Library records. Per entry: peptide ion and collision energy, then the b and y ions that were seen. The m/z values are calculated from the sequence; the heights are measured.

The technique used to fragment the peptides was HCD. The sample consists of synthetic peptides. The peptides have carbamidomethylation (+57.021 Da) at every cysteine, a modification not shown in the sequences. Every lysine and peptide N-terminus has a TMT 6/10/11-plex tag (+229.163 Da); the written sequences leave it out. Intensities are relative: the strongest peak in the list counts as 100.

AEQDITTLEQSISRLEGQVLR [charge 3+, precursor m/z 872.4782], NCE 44
673.335 <100> "b4"
175.119 <55> "y1"
572.352 <27> "y5"
430.250 <22> "b2"
301.207 <21> "b1"
786.419 <19> "b5"
558.308 <15> "b3"
887.467 <15> "b6"
814.478 <13> "y7"
515.330 <10> "y4"
701.394 <9> "y6"
1101.599 <9> "b8"
288.203 <8> "y2"
693.397 <8> "y12++"
988.515 <8> "b7"
1230.641 <7> "b9"
972.050 <5> "y17++"
387.271 <4> "y3"
915.508 <3> "y16++"
1022.542 <3> "b16++"
1093.592 <3> "y19++"
1115.082 <2> "b18++"
1358.700 <2> "b10"
1627.913 <2> "y14"

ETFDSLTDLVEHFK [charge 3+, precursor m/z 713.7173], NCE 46
722.356 <100> "b4"
523.344 <99> "y2"
376.276 <78> "y1"
809.388 <70> "b5"
1138.547 <34> "b8"
660.403 <28> "y3"
460.260 <26> "b2"
359.213 <24> "b1"
330.705 <18> "y3++"
607.329 <18> "b3"
789.446 <16> "y4"
922.472 <14> "b6"
888.514 <5> "y5"
1023.520 <4> "b7"
1251.631 <3> "b9"

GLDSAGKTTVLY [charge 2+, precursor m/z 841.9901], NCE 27
751.453 <100> "b11++"
694.911 <82> "b10++"
515.303 <33> "b3"
645.377 <28> "b9++"
1168.677 <16> "y9"
594.853 <7> "b8++"
544.329 <6> "b7++"
400.276 <4> "b2"
673.372 <4> "b5"
1010.608 <3> "y7"
1283.704 <3> "y10"
287.192 <2> "b1"
602.335 <2> "b4"
1081.646 <2> "y8"
295.165 <1> "y2"
730.393 <1> "b6"

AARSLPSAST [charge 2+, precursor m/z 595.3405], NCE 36
535.811 <100> "b9++"
492.295 <67> "b8++"
456.777 <47> "b7++"
120.066 <32> "y1"
207.098 <32> "y2"
462.219 <31> "y5"
364.734 <25> "b5++"
728.462 <25> "b5"
301.207 <21> "b1"
413.261 <21> "b6++"
889.474 <14> "y9"
528.346 <9> "b3"
615.378 <9> "b4"
983.584 <9> "b8"
372.244 <6> "b2"

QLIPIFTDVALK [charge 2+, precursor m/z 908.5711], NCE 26
584.397 <100> "b3"
1232.745 <76> "y9"
471.313 <21> "b2"
659.465 <12> "y4"
358.229 <11> "b1"
376.276 <9> "y1"
1345.829 <8> "y10"
1157.677 <7> "b8"
1458.913 <6> "y11"
489.360 <5> "y2"
560.397 <5> "y3"
794.534 <5> "b5"
1022.608 <5> "y7"
875.540 <4> "y6"
941.602 <3> "b6"
1327.782 <3> "b10"
1440.866 <3> "b11"
616.876 <2> "y9++"
774.492 <2> "y5"
1256.745 <2> "b9"
1042.650 <1> "b7"
1135.692 <1> "y8"

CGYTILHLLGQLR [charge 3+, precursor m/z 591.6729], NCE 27
537.784 <100> "b7++"
586.367 <88> "y5"
594.326 <84> "b8++"
699.451 <60> "y6"
418.759 <58> "y7++"
937.501 <51> "b6"
473.283 <41> "y4"
824.417 <41> "b5"
836.510 <40> "y7"
650.868 <31> "b9++"
711.333 <24> "b4"
475.301 <22> "y8++"
949.594 <8> "y8"
175.119 <6> "y1"
743.408 <5> "b11++"
416.262 <4> "y3"
799.950 <4> "b12++"
610.286 <3> "b3"
288.203 <2> "y2"
531.843 <2> "y9++"
1074.560 <2> "b7"

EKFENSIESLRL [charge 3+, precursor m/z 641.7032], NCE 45
597.332 <100> "b6++"
553.816 <81> "b5++"
496.794 <44> "b4++"
488.319 <41> "y4"
359.213 <40> "b1"
818.453 <28> "b10++"
288.203 <27> "y2"
358.739 <26> "b2++"
617.362 <26> "y5"
718.395 <24> "b8++"
432.273 <22> "b3++"
653.874 <20> "b7++"
931.521 <18> "y8"
817.478 <14> "y7"
401.287 <10> "y3"
730.446 <9> "y6"
1060.563 <7> "y9"
132.102 <5> "y1"
761.911 <5> "b9++"
1106.625 <5> "b5"
1207.632 <5> "y10"
992.582 <4> "b4"
1193.657 <4> "b6"

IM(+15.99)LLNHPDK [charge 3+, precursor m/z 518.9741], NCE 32
588.355 <100> "y3"
294.681 <35> "y3++"
830.501 <30> "b5"
376.276 <24> "y1"
491.303 <20> "y2"
363.211 <11> "y4++"
603.374 <11> "b3"
716.458 <10> "b4"
484.283 <8> "b6++"
490.290 <7> "b2"
343.254 <4> "b1"
967.560 <3> "b6"
420.232 <2> "y5++"
725.414 <2> "y4"
839.457 <2> "y5"

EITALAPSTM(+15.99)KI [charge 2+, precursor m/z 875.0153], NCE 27
828.503 <100> "b6"
921.528 <79> "y6"
757.466 <59> "b5"
472.297 <32> "b2"
644.382 <32> "b4"
992.565 <32> "y7"
359.213 <24> "b1"
809.468 <21> "b11++"
573.345 <18> "b3"
1105.649 <12> "y8"
1277.734 <12> "y10"
1176.686 <9> "y9"
489.360 <6> "y2"
1390.818 <6> "y11"

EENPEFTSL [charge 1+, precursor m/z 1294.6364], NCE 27
602.298 <100> "b3"
975.462 <62> "b6"
828.394 <54> "b5"
1076.510 <46> "b7"
488.255 <34> "b2"
1163.542 <25> "b8"
693.345 <16> "y6"
359.213 <15> "b1"
699.351 <9> "b4"
807.388 <4> "y7"
467.250 <1> "y4"
936.431 <1> "y8"

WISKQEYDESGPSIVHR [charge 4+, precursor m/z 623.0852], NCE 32
615.866 <100> "b6++"
754.911 <89> "b8++"
175.119 <70> "y1"
616.366 <70> "b3"
611.362 <59> "y5"
354.711 <44> "y6++"
411.246 <44> "y3"
819.432 <44> "b9++"
697.398 <41> "b7++"
708.415 <41> "y6"
487.315 <37> "b4++"
551.345 <33> "b5++"
891.459 <33> "b11++"
765.437 <26> "y7"
524.330 <22> "y4"
852.469 <19> "y8"
312.178 <15> "y2"
383.222 <15> "y7++"
772.407 <15> "b16+++"
862.948 <15> "b10++"
529.334 <11> "b2"
416.250 <7> "b1"
426.738 <7> "y8++"
981.511 <7> "y9"

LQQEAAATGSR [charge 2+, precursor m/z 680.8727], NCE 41
343.254 <100> "b1"
728.414 <94> "b4"
175.119 <90> "y1"
799.451 <87> "b5"
471.313 <80> "b2"
633.331 <78> "y7"
870.488 <75> "b6"
1018.491 <62> "y10"
599.371 <52> "b3"
890.433 <41> "y9"
762.374 <36> "y8"
941.525 <35> "b7"
562.294 <24> "y6"
491.257 <23> "y5"
319.172 <21> "y3"
420.220 <21> "y4"
262.151 <10> "y2"
1042.573 <8> "b8"
1099.594 <7> "b9"

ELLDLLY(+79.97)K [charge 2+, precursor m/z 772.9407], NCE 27
700.408 <100> "b4"
845.474 <61> "y4"
359.213 <51> "b1"
472.297 <39> "b2"
585.381 <39> "b3"
376.276 <28> "y1"
619.305 <27> "y2"
732.389 <23> "y3"
960.500 <20> "y5"
813.492 <17> "b5"
1073.584 <12> "y6"
926.576 <11> "b6"
1186.669 <11> "y7"
1169.606 <4> "b7"